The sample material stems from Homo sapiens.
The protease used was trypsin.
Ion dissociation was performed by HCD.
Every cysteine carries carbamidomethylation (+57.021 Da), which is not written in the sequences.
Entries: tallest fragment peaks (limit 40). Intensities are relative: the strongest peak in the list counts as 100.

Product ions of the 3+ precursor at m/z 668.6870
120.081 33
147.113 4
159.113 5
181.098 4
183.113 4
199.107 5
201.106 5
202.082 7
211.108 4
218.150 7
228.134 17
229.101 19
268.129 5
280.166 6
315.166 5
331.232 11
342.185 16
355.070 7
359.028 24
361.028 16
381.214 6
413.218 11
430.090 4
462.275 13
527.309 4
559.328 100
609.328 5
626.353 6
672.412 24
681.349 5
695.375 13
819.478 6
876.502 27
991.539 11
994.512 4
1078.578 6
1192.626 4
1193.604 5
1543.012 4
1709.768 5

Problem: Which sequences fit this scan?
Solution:
1. LNSPTLSVNSDGFIPMLAK | 0.99

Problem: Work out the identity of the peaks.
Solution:
120.08  F immonium
147.11  y1
181.10  internal PT-H2O
199.11  internal PT
201.11  internal PM-CO
202.08  internal NS
211.11  b2-NH3
218.15  y2
228.13  b2
229.10  internal PM
280.17  y5^2+
315.17  b3
331.23  y3
342.19  internal IPM
462.28  y4
559.33  y5
609.33  b6-NH3
626.35  b6
672.41  y6
681.35  y13-NH3^2+
695.38  b7-H2O
819.48  y7
876.50  y8
991.54  y9

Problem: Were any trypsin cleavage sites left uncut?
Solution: None were missed.